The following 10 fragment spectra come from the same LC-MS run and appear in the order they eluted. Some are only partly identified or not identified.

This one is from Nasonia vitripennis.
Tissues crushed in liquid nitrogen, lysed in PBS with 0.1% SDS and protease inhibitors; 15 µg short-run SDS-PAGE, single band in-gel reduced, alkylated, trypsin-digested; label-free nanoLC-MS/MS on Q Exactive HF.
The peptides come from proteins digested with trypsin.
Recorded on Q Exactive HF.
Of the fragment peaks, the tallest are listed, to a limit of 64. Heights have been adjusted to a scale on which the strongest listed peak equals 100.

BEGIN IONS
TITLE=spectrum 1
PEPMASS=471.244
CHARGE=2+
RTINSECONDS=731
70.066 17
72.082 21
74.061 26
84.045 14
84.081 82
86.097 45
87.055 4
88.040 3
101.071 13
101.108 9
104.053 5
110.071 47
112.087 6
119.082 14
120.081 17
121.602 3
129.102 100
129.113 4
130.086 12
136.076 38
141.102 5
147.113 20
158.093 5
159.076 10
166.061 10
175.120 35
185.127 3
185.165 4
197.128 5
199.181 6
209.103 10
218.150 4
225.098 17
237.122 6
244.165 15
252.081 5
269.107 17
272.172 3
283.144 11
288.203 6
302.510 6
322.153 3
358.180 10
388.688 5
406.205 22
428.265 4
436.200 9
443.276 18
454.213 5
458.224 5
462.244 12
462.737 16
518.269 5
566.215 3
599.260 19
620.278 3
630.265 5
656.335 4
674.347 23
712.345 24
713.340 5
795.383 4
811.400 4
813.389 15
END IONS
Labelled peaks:
mz,ion
175.120,y_1
436.200,y_3
599.260,y_4
712.345,y_5
813.389,y_6
158.093,y_1-NH3
795.383,y_6-H2O
101.108,a_1
462.244,prec-H2O++
462.737,prec-NH3++
74.061,immonium T
84.081,immonium K-NH3
86.097,immonium L/I
112.087,immonium R-NH3
129.113,immonium R
136.076,immonium Y
Peptide call: KTIYTC(cam)R
Probability correct: 90%
Alternatives: none
Mods: carbamidomethylation on C6
Formula: C40H68N12O12S
Explained intensity: 38%
Bonds covered: 5 of 6

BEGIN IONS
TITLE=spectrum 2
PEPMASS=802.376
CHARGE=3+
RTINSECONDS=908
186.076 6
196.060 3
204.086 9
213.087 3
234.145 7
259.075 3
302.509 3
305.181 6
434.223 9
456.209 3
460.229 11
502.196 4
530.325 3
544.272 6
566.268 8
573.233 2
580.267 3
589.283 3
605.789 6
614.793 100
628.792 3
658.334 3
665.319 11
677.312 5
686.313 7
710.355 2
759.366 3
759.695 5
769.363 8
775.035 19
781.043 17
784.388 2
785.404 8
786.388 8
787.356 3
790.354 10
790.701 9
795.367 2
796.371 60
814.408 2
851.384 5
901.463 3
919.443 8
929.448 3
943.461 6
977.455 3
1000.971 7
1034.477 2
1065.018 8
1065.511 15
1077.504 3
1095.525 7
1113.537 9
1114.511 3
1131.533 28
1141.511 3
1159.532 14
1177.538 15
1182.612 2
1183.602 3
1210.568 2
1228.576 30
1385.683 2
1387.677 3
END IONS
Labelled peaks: no assignments
Peptide call: no reliable match

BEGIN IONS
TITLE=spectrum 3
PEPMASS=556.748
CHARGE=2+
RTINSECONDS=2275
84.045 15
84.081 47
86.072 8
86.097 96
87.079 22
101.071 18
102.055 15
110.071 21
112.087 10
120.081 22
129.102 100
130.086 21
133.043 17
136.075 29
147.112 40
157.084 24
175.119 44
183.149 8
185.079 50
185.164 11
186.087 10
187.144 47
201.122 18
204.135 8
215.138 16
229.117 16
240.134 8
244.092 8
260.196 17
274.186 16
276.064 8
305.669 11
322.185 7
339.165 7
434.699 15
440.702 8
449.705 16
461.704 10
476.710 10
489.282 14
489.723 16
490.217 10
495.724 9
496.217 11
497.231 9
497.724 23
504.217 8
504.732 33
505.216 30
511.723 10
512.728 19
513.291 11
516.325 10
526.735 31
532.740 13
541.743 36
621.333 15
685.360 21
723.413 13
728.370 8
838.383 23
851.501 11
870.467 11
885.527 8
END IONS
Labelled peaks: no assignments
Peptide call: none found

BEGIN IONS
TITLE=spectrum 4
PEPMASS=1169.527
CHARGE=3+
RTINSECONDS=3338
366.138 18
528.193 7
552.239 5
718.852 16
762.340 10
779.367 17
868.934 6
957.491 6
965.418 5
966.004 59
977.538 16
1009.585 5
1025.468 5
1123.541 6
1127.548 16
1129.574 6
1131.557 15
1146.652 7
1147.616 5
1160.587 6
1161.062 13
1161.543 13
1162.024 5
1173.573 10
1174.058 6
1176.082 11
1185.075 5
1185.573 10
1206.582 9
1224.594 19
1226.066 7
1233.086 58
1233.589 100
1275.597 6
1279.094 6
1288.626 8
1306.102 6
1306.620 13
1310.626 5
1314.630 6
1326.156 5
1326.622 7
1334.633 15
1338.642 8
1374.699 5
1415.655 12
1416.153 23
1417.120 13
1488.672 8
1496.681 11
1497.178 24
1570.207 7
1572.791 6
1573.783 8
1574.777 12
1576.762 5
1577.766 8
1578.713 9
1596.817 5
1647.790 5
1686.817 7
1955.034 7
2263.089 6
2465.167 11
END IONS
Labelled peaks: no assignments
Peptide call: none found

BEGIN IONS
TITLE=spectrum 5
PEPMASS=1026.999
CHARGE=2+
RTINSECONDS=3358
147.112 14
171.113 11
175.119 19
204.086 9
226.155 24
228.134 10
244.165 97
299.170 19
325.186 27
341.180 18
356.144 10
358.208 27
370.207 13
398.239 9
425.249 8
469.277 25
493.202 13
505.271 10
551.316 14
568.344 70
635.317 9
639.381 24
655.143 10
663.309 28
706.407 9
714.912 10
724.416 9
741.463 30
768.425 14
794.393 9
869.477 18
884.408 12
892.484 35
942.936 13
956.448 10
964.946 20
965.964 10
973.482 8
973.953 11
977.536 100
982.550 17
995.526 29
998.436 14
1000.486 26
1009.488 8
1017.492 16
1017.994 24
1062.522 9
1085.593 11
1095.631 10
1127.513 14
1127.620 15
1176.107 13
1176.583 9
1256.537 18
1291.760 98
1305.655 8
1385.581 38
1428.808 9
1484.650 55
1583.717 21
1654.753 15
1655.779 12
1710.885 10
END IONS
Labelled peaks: no assignments
Peptide call: no reliable match

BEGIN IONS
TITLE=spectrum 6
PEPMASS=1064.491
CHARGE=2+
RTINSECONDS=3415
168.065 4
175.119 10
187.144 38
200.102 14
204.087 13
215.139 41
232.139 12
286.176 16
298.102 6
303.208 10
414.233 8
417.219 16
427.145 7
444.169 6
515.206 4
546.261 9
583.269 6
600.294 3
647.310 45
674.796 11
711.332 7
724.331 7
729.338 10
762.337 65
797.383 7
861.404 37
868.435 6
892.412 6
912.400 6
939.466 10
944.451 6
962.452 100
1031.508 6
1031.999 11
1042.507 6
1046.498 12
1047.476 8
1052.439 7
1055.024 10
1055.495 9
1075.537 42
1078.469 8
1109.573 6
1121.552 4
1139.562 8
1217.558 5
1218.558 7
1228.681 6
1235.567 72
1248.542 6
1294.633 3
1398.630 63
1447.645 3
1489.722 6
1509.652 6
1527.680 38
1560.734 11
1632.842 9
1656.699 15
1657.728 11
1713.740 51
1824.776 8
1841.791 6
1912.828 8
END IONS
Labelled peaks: no assignments
Peptide call: unknown
Part of the spectrum fits: TLAQGEEYC(cam)ITVDTENAGR (2+, m/z 1063.99): y_1 175.119, b_2 215.139, y_2 232.139, b_3 286.176, b_4 414.233, y_4 417.219, y_5 546.261, y_6 647.310, b_7 729.338, y_7 762.337, y_8 861.404, y_9 962.452, b_9 1052.439, y_10 1075.537, y_11 1235.567, y_12 1398.630, y_13 1527.680, y_15 1713.740, y_16 1841.791, y_17 1912.828

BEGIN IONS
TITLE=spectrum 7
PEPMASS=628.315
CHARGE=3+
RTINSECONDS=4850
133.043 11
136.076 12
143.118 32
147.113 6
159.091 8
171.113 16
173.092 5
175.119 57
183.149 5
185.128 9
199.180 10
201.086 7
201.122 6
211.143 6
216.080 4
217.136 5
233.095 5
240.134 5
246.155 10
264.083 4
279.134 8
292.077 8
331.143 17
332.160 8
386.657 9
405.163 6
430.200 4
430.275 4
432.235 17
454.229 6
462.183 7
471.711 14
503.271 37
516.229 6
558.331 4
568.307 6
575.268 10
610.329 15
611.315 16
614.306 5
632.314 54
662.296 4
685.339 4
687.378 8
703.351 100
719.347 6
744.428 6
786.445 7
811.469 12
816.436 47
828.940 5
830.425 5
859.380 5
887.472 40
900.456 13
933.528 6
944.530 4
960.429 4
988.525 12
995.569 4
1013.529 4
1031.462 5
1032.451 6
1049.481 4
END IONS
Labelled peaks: no assignments
Peptide call: unknown

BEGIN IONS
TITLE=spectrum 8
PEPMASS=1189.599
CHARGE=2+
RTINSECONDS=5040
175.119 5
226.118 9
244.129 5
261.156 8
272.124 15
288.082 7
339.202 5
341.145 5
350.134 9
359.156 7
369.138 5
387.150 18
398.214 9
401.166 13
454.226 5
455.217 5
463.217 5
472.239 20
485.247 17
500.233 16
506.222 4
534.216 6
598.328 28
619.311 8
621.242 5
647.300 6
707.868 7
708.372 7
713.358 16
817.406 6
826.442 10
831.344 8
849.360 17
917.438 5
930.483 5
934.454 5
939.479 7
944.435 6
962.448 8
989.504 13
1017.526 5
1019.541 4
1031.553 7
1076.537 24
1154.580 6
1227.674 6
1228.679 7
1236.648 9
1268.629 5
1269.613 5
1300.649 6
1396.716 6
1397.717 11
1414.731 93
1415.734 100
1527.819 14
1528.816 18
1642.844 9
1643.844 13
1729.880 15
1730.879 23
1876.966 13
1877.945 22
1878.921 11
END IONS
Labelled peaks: no assignments
Peptide call: no confident match

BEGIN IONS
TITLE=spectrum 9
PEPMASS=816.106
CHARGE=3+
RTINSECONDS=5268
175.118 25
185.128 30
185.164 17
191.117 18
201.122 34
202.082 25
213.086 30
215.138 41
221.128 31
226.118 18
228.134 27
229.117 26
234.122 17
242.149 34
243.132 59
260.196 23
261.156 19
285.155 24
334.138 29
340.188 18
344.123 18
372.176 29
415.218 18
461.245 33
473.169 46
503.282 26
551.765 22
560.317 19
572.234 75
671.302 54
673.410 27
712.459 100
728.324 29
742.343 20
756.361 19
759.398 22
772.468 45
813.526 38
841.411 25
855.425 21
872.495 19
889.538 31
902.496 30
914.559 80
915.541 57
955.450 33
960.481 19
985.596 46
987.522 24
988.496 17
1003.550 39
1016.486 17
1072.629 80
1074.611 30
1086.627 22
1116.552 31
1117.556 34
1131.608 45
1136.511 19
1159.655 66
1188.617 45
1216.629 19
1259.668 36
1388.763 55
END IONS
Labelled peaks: no assignments
Peptide call: unknown

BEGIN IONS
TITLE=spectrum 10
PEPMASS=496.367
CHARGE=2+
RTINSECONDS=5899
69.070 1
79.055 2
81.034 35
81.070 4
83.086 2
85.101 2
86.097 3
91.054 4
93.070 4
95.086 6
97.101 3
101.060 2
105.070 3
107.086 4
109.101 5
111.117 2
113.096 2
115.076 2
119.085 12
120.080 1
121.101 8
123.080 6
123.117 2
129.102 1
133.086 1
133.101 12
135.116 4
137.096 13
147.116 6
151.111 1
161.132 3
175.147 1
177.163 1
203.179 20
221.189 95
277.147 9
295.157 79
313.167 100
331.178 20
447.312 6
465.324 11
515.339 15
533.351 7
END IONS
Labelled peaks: no assignments
Peptide call: unidentified